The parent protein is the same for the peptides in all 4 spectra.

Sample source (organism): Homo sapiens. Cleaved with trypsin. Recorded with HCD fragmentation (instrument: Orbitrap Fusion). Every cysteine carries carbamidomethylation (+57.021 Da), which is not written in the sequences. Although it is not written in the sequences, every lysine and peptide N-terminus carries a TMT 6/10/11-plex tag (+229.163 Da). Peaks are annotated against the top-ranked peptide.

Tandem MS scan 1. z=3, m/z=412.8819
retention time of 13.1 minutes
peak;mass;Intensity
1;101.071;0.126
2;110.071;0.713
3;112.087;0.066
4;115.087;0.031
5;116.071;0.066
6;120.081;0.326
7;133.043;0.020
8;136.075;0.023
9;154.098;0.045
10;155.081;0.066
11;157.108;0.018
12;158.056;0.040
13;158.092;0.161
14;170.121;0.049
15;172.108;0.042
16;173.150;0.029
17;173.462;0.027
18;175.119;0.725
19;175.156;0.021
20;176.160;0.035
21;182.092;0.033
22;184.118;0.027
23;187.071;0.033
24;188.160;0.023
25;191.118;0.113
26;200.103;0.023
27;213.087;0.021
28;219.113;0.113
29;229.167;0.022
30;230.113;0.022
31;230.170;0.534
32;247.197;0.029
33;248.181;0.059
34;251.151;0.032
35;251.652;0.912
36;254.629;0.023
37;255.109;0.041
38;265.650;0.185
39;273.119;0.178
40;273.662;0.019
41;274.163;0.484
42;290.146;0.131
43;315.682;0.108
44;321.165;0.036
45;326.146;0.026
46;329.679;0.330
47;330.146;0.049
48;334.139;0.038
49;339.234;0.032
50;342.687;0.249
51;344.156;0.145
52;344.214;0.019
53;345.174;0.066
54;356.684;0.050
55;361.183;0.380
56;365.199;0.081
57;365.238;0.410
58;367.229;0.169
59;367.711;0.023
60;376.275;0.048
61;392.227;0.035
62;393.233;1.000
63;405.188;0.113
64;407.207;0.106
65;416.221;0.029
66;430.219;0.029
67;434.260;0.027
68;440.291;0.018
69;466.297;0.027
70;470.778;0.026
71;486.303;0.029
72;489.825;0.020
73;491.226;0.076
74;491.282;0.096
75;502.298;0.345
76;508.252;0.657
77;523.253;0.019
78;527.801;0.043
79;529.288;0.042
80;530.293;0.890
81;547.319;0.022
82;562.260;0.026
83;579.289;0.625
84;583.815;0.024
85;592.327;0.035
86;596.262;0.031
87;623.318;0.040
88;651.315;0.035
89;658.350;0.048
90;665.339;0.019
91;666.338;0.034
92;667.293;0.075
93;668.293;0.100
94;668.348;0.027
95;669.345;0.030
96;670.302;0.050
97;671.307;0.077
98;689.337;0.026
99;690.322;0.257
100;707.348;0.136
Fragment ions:
m/z 101.071: immonium Q
m/z 110.071: immonium H
m/z 112.087: immonium R-NH3
m/z 120.081: immonium F
m/z 136.075: immonium Y
m/z 157.108: y1-H2O
m/z 158.092: y1-NH3
m/z 172.108: QA-CO internal
m/z 175.119: y1
m/z 187.071: AD internal
m/z 191.118: AF-CO internal
m/z 200.103: QA internal
m/z 219.113: AF internal
m/z 230.170: tag ion
m/z 254.629: y4++
m/z 265.650: b2++
m/z 273.119: y2-NH3
m/z 290.146: y2
m/z 321.165: b3-NH3++
m/z 329.679: b3++
m/z 334.139: FAD internal
m/z 344.156: y3-NH3
m/z 345.174: y6-H2O++
m/z 356.684: b4-NH3++
m/z 361.183: y3
m/z 365.199: b4++
m/z 365.238: a1
m/z 393.233: b1
m/z 407.207: parent-NH3+++
m/z 430.219: b5-NH3++
m/z 491.226: y4-NH3
m/z 502.298: a2
m/z 508.252: y4
m/z 523.253: b7-NH3++
m/z 530.293: b2
m/z 562.260: y5-NH3
m/z 579.289: y5
m/z 658.350: b3
m/z 689.337: y6-H2O
m/z 690.322: y6-NH3
m/z 707.348: y6
Putative IDs:
* YHQAFADR (prob. 99%)

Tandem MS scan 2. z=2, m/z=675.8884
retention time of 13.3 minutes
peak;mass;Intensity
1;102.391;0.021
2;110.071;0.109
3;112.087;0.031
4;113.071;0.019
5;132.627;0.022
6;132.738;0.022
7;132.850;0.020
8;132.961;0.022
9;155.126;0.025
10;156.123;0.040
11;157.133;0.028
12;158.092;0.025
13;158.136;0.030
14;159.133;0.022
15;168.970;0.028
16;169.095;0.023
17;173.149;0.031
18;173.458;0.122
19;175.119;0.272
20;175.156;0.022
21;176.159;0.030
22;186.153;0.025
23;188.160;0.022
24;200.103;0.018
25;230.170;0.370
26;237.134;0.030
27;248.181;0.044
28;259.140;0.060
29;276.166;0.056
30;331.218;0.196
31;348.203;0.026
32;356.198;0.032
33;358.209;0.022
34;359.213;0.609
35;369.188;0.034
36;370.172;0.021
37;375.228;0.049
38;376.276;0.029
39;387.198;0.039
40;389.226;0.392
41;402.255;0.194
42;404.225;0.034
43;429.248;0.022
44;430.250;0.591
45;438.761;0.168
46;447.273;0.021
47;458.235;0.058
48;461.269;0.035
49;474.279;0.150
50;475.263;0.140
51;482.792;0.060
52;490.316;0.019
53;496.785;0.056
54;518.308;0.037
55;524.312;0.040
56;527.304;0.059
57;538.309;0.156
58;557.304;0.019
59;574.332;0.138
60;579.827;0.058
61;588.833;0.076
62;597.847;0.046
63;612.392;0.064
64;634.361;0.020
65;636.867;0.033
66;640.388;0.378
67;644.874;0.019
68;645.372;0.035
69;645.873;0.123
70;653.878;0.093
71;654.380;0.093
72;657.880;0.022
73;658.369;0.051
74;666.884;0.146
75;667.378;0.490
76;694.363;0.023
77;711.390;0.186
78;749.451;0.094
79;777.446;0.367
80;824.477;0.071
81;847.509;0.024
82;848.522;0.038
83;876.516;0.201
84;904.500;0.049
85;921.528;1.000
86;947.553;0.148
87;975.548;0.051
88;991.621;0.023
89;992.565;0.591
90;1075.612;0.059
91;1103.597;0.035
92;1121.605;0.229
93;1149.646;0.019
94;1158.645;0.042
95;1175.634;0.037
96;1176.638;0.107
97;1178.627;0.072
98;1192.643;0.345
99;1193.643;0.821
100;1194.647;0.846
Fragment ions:
m/z 110.071: immonium H
m/z 112.087: immonium R-NH3
m/z 158.092: y1-NH3
m/z 169.095: AP internal
m/z 175.119: y1
m/z 200.103: AQ internal
m/z 230.170: tag ion
m/z 237.134: HV internal
m/z 259.140: y2-NH3
m/z 276.166: y2
m/z 331.218: a1
m/z 348.203: PLH internal
m/z 356.198: y6++
m/z 359.213: b1
m/z 387.198: y3-NH3
m/z 389.226: b5++
m/z 402.255: a2
m/z 404.225: y3
m/z 430.250: b2
m/z 438.761: b6++
m/z 447.273: PLHV internal
m/z 458.235: y4-NH3
m/z 461.269: y8++
m/z 474.279: b7++
m/z 475.263: y4
m/z 496.785: y9++
m/z 518.308: PLHVA internal
m/z 527.304: b3
m/z 538.309: b8++
m/z 557.304: y5-NH3
m/z 574.332: y5
m/z 579.827: b9-H2O++
m/z 588.833: b9++
m/z 612.392: a4
m/z 640.388: b4
m/z 666.884: parent-H2O++
m/z 667.378: parent-NH3++
m/z 694.363: y6-NH3
m/z 711.390: y6
m/z 749.451: a5
m/z 777.446: b5
m/z 824.477: y7
m/z 848.522: a6
m/z 876.516: b6
m/z 904.500: y8-NH3
m/z 921.528: y8
m/z 947.553: b7
m/z 992.565: y9
m/z 1075.612: b8
m/z 1158.645: b9-H2O
Putative IDs:
* EAPLHVAQTR (prob. 99%)

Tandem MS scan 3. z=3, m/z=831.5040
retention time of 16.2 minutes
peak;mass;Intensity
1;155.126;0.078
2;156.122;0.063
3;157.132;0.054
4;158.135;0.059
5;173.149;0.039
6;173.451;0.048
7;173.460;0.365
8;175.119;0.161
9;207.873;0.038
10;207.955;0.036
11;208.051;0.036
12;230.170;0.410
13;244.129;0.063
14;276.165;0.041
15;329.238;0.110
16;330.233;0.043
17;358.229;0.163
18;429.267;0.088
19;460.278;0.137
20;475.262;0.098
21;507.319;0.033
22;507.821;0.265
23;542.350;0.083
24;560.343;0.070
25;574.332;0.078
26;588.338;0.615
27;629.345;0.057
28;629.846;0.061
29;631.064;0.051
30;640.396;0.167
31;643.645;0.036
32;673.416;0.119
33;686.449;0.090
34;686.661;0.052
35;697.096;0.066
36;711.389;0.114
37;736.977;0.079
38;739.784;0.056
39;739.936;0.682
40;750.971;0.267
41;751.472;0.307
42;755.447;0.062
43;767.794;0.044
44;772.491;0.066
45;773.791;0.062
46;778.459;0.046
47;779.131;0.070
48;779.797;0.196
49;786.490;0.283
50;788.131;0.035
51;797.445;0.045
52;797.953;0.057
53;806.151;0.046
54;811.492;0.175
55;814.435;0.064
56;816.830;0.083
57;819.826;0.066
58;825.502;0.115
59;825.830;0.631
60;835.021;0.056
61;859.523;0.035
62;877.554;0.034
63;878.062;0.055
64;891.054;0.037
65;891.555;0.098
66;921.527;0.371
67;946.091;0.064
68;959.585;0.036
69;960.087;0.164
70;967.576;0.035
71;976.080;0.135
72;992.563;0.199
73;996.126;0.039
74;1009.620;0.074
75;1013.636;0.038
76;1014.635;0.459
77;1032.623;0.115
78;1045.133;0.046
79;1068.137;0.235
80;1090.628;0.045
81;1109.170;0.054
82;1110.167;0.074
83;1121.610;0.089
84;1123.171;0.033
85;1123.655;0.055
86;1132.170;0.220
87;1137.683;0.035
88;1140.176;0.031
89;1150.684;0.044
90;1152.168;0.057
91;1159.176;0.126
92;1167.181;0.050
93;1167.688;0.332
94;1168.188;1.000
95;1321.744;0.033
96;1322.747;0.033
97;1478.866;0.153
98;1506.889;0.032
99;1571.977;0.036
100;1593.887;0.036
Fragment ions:
m/z 175.119: y1
m/z 230.170: tag ion
m/z 276.165: y2
m/z 330.233: a1
m/z 358.229: b1
m/z 429.267: b2
m/z 475.262: y4
m/z 507.821: b5++
m/z 542.350: b3
m/z 574.332: y5
m/z 686.449: b6++
m/z 711.389: y6
m/z 739.936: y11++
m/z 750.971: b7++
m/z 751.472: b7++ M+1
m/z 786.490: b8++
m/z 797.445: y12++
m/z 797.953: y12++ M+1
m/z 825.502: parent-H2O+++
m/z 825.830: parent-NH3+++
m/z 835.021: b9++
m/z 891.555: b10++
m/z 921.527: y8
m/z 960.087: b11++
m/z 976.080: y13++
m/z 992.563: y9
m/z 1009.620: b12++
m/z 1014.635: b5
m/z 1032.623: y14++
m/z 1045.133: b13++
m/z 1068.137: y15++
m/z 1109.170: b14++
m/z 1121.610: y10
m/z 1150.684: b15-H2O++
m/z 1478.866: y11
m/z 1571.977: b8
m/z 1593.887: y12
Putative IDs:
* QAIKDKEAPLHVAQTR (prob. 99%)

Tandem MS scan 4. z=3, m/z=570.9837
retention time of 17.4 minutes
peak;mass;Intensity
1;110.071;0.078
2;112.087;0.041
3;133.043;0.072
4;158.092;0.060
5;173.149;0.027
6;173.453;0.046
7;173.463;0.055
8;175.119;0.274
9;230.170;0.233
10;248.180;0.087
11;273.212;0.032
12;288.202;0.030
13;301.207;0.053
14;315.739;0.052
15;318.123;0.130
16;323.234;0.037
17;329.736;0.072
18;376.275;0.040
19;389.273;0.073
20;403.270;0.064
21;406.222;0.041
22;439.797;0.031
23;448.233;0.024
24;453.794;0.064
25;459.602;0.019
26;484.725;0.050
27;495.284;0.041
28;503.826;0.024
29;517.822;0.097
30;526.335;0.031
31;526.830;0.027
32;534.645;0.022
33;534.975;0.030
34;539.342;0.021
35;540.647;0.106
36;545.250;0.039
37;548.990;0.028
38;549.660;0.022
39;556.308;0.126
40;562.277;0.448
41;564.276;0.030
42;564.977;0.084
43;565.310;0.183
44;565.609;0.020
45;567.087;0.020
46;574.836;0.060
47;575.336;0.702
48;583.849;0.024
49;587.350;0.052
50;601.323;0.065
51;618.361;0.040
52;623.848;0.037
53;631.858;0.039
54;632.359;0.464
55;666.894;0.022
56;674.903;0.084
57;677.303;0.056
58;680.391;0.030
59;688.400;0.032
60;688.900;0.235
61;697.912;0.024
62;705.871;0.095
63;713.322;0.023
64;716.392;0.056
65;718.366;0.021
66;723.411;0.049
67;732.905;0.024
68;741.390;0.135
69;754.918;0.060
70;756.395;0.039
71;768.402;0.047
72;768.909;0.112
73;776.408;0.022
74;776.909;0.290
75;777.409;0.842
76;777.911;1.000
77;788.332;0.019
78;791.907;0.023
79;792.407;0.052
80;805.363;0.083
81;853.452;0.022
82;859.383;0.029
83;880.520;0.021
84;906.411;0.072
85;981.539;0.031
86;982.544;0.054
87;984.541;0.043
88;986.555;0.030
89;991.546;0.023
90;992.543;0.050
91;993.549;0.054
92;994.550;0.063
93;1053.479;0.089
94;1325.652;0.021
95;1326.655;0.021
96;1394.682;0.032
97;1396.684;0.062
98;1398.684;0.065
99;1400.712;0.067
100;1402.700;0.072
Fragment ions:
m/z 112.087: immonium R-NH3
m/z 133.043: immonium C(cam)
m/z 158.092: y1-NH3
m/z 175.119: y1
m/z 230.170: tag ion
m/z 273.212: a1
m/z 301.207: b1
m/z 318.123: y2-NH3
m/z 329.736: b2++
m/z 403.270: b3++
m/z 448.233: y3
m/z 453.794: b4++
m/z 517.822: b5++
m/z 545.250: y4-NH3
m/z 562.277: y4
m/z 564.977: parent-H2O+++
m/z 565.310: parent-NH3+++
m/z 575.336: b6++
m/z 623.848: b7-NH3++
m/z 632.359: b7++
m/z 677.303: y5
m/z 680.391: b8-NH3++
m/z 688.900: b8++
m/z 705.871: y9++
m/z 768.909: b9++
m/z 788.332: y6-NH3
m/z 805.363: y6
m/z 906.411: y7
m/z 1053.479: y8
Putative IDs:
* AKFTQDNLCR (prob. 99%)

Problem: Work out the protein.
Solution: Tektin-4 (TEKT4, Q8WW24).

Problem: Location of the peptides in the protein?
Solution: YHQAFADR (52-59), AKFTQDNLCR (246-255), QAIKDKEAPLHVAQTR (329-344), EAPLHVAQTR (335-344).

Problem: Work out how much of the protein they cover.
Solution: 34 of 435 residues covered (8%).